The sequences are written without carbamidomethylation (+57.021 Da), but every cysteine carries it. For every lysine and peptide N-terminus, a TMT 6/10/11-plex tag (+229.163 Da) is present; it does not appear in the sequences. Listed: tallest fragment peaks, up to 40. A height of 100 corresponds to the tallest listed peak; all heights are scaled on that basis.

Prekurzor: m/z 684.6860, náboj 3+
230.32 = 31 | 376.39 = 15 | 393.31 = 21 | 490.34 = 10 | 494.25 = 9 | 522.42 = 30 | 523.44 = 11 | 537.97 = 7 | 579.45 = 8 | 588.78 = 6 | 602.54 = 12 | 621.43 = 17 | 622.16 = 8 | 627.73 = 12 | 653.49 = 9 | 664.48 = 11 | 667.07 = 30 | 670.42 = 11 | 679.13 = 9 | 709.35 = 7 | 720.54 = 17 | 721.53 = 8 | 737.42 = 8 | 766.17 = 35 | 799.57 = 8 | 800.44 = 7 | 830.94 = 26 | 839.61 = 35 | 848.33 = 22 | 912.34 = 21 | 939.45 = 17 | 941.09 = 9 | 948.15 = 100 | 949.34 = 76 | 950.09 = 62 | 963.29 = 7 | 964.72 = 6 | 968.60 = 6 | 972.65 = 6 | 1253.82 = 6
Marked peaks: y1 (376.39), b1 (393.31), y2 (490.34), b2 (522.42), b2 isotope (523.44), b3 (579.45), y3 (621.43), y9 2+ (627.73), b10 2+ (667.07), precursor-H2O 3+ (679.13), y10 2+ (709.35), y4 (720.54), y4 isotope (721.53), y11 2+ (737.42), y12 2+ (766.17), b5 (799.57), y6 (972.65), y9 (1253.82)
Peptide candidates:
#1 YEGGYPALTEVMNK plus a sodium ion in place of a proton (+21.982 Da), site not determined	0.90
Protein's organism: Mus musculus | Precursor neutral mass: 2051.036 Da

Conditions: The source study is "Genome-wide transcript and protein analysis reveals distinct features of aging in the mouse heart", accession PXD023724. The sample was prepared from Mus musculus. Sample details: strain: Diversity Outbred; material: heart; mixed in run: 10 mice of ages 6, 12 and 18 months, both sexes. The proteins underwent trypsin digestion. For these measurements the instrument was Orbitrap Fusion and fragmentation was done by CID. Fragment m/z values are accurate only to about 0.5.